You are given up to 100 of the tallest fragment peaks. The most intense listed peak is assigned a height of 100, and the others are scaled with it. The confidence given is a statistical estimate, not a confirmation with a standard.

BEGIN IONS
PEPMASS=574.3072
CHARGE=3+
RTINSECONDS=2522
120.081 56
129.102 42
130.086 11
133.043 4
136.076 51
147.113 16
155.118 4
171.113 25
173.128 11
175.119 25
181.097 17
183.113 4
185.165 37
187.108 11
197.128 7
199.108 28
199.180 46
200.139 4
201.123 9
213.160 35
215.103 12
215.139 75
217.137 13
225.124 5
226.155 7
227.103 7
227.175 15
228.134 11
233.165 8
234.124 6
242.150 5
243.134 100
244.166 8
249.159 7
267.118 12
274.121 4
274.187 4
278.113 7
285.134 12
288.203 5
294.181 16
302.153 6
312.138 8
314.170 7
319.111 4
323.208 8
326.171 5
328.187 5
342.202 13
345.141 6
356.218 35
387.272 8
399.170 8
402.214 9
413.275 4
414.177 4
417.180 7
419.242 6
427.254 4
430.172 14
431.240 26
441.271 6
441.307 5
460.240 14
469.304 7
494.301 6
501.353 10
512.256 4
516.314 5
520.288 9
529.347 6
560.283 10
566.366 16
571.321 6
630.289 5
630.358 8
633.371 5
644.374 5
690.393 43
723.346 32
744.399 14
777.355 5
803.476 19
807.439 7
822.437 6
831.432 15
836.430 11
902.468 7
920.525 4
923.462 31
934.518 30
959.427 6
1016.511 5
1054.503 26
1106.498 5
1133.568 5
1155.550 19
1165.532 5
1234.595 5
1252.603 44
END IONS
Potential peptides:
  IELIPTMSIYEHFK, 0.90
Mods: none | Calculated monoisotopic mass: 1719.8906 Da | Precursor mass error: +5.3 ppm | Source protein: ABC transporter I family member 1, putative (PF3D7_0319700, O97278) | Position in protein: 2543-2556 | Organism: Plasmodium falciparum
Fragment ions: F immonium at 120.081, y1-H2O at 129.102, y1-NH3 at 130.086, Y immonium at 136.076, y1 at 147.113, int(PT-CO) at 171.113, int(SI-CO) at 173.128, int(PT-H2O) at 181.097, int(SI-H2O) at 183.113, int(PT) at 199.108, int(LI-CO) at 199.180, int(SI) at 201.123, a2 at 215.139, b2-H2O at 225.124, int(LI) at 227.175, b2 at 243.134, int(HF) at 285.134, y2 at 294.181, b3 at 356.218, int(EHF) at 414.177, int(PTMS) at 417.180, int(YEH) at 430.172, y3 at 431.240, a4 at 441.307, b4 at 469.304, y4 at 560.283, y5 at 723.346, y6 at 836.430, y7 at 923.462, y8 at 1054.503, y9 at 1155.550, y10-H2O at 1234.595, y10 at 1252.603

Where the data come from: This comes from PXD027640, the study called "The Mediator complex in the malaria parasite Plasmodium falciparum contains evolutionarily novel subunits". The sample was sourced from Plasmodium falciparum 3D7. Experimental condition: strain: 3D7; genotype: PfMed31 HA-tagged; treatment: bait: PfMed31-HA. The enzyme used for digestion was trypsin. Note that the instrument was Q Exactive.